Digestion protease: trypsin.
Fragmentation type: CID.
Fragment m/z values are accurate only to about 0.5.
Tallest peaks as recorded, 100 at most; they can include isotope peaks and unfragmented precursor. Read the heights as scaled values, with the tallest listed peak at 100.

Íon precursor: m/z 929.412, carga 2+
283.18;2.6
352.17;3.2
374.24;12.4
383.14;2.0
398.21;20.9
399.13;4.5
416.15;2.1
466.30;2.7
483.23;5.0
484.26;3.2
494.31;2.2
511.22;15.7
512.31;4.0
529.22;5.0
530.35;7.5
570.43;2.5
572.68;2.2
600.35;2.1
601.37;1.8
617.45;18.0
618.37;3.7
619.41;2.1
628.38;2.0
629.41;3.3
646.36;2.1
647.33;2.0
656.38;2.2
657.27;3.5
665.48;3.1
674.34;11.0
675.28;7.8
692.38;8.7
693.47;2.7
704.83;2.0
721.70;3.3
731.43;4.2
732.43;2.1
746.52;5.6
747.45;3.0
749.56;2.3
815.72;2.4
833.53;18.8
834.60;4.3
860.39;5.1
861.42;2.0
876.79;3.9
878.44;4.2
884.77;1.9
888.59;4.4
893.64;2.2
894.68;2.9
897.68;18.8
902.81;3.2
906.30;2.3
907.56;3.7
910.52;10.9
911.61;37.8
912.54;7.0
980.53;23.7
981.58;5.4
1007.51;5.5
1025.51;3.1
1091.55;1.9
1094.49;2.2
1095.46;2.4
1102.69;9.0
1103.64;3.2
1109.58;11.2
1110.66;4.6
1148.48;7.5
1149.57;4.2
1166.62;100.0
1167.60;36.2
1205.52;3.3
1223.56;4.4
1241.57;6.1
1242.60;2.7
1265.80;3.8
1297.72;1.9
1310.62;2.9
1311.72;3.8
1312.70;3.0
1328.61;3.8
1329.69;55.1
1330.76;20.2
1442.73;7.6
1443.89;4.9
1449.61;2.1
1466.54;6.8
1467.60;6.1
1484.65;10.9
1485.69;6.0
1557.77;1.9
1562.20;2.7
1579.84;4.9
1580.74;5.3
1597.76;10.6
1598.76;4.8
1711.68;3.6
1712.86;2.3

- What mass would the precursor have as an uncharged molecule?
  Subtract 1.00728 from the m/z and multiply the result by 2: 1856.809 Da.

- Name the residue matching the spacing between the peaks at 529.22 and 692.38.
  Measured gap 163.16 versus residue mass 163.06: a match to tyrosine (Y).

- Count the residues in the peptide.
  Residue count: 17.

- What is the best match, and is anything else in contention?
  1. EGNDLYGEM[Oxidation]SESGVINK [confident, 99%]

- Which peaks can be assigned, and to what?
  1166.62 [y11]; 1329.69 [y12]; 1167.60 [y11 iso1]; 980.53 [y9]; 398.21 [b4-H2O]; 1330.76 [y12 iso1]; 833.53 [y8]; 617.45 [y6]; 511.22 [b5-H2O]; 374.24 [y3]; 1109.58 [y10]; 674.34 [b6-H2O]; 1484.65 [b14]; 1597.76 [b15]; 692.38 [b6]; 1442.73 [y13]; 530.35 [y5]; 1241.57 [b11]; 1485.69 [b14 iso1]; 746.52 [y7]; 1007.51 [b9-H2O]; 981.58 [y9 iso1]; 1580.74 [b15-NH3]; 860.39 [b8-H2O]; 529.22 [b5]; 1443.89 [y13 iso1]; 1598.76 [b15 iso1]; 1110.66 [y10 iso1]; 1223.56 [b11-H2O]; 834.60 [y8 iso1]; 878.44 [b8]; 731.43 [b7-H2O]; 1328.61 [b12]; 618.37 [y6 iso1]; 1025.51 [b9]; 747.45 [y7 iso1]; 1310.62 [b12-H2O]; 1242.60 [b11 iso1]; 693.47 [b6 iso1]; 283.18 [b3-H2O]; 1095.46 [b10-NH3]; 1094.49 [b10-H2O]; 416.15 [b4]; 600.35 [y6-NH3]; 1557.77 [y14]; 1091.55 [y10-H2O]

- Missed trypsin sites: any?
  No.

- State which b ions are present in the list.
  b4, b5, b6, b8, b9, b11, b12, b14 and b15.